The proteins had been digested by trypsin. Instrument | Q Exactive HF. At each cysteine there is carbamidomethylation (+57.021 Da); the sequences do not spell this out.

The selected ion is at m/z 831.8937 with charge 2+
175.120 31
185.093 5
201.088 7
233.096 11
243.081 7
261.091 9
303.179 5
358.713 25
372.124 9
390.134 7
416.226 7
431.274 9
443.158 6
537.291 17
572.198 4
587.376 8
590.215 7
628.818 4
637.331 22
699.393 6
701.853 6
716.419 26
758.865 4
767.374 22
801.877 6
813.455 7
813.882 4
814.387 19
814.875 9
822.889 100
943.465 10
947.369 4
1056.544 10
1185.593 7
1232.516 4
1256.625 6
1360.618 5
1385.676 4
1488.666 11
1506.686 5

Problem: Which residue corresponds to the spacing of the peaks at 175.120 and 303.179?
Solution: For a gap of 128.059, the match is glutamine (Q), with residue mass 128.059.

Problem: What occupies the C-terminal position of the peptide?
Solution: Arginine (R)

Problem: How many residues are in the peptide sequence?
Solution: A total of 13 residues.

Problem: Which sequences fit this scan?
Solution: EMEAELEDERKQR
How sure: confident, 99%

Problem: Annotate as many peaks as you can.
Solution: 175.120 (y1), 201.088 (int EA), 233.096 (a2), 243.081 (b2-H2O), 261.091 (b2), 303.179 (y2), 372.124 (b3-H2O), 390.134 (b3), 416.226 (y6++), 431.274 (y3), 443.158 (b4-H2O), 537.291 (y8++), 587.376 (y4), 590.215 (b5), 628.818 (y10-NH3++), 637.331 (y10++), 699.393 (y5-NH3), 701.853 (y11++), 716.419 (y5), 758.865 (y12-NH3++), 767.374 (y12++), 822.889 (p-H2O++), 943.465 (y7-NH3), 947.369 (b8), 1056.544 (y8-NH3), 1185.593 (y9-NH3), 1232.516 (b10), 1256.625 (y10-NH3), 1360.618 (b11), 1385.676 (y11-NH3), 1488.666 (b12)